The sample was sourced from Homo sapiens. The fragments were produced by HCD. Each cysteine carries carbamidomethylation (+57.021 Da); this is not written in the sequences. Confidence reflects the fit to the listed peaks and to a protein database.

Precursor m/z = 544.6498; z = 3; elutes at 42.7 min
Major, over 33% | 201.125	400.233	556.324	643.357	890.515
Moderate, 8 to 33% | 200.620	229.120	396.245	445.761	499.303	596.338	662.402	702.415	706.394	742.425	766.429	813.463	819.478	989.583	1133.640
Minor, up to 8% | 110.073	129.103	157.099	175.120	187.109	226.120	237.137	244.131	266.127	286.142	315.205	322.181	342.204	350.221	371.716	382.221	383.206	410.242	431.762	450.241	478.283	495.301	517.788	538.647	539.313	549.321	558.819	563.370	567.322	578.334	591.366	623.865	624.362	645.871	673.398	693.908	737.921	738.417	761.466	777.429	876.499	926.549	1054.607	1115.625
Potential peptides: {"DILVHQLAVSGVPQR": "secure, 99%"}
Modified residues: none | Monoisotopic mass: 1630.9155 Da | Precursor mass error: +7.4 ppm | Cleavages seen: 12 of 14 | Protein: Transketolase-like protein 2 (TKTL2, Q9H0I9) | Location: 585-599 | Species: Homo sapiens | Measured neutral mass: 1630.928 Da
Labelled peaks: imm H = 110.073, internal GV-CO = 129.103, internal GV = 157.099, y1 = 175.120, internal VS = 187.109, y3++ = 200.620, a2 = 201.125, internal PQ = 226.120, b2 = 229.120, internal VH = 237.137, internal VSG = 244.131, internal HQ = 266.127, y6++ = 322.181, b3 = 342.204, internal LVH = 350.221, y7++ = 371.716, y3-H2O = 382.221, y3-NH3 = 383.206, y3 = 400.233, b7++ = 410.242, b8++ = 445.761, internal LVHQ = 478.283, b9++ = 495.301, y4 = 499.303, prec-H2O+++ = 538.647, y5 = 556.324, b11++ = 567.322, b5 = 578.334, y11++ = 596.338, y6 = 643.357, y12++ = 645.871, y13-NH3++ = 693.908, y13++ = 702.415, b6 = 706.394, y7 = 742.425, y8 = 813.463, b7 = 819.478, b8 = 890.515, y9 = 926.549, b9 = 989.583, y10 = 1054.607, b11-H2O = 1115.625, b11 = 1133.640